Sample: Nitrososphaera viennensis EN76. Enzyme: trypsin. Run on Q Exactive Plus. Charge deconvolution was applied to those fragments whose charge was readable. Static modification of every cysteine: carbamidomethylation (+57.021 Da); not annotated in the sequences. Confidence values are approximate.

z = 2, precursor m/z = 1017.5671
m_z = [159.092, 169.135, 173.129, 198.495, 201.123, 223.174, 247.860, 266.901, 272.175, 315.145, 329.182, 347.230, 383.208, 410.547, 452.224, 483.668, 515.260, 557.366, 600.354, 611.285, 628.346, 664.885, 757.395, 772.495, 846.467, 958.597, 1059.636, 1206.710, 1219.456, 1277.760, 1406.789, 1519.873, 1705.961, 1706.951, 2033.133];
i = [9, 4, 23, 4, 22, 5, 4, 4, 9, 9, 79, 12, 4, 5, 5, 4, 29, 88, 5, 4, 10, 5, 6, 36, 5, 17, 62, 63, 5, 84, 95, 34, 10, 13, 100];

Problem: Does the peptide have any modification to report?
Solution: No.

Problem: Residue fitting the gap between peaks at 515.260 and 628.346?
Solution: The difference is 113.086, which corresponds to leucine or isoleucine (L/I), residue mass 113.084.

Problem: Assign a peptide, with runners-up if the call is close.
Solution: {"SLQWLEAFTSVSKPLSLK": "firm"}

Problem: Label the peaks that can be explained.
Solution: 159.092 imm. W, 173.129 a2, 201.123 b2, 315.145 internal-QW, 329.182 b3, 347.230 y3, 515.260 b4, 557.366 y5, 600.354 a5, 628.346 b5, 757.395 b6, 772.495 y7, 958.597 y9, 1059.636 y10, 1206.710 y11, 1277.760 y12, 1406.789 y13, 1519.873 y14, 1705.961 y15, 1706.951 y15 13C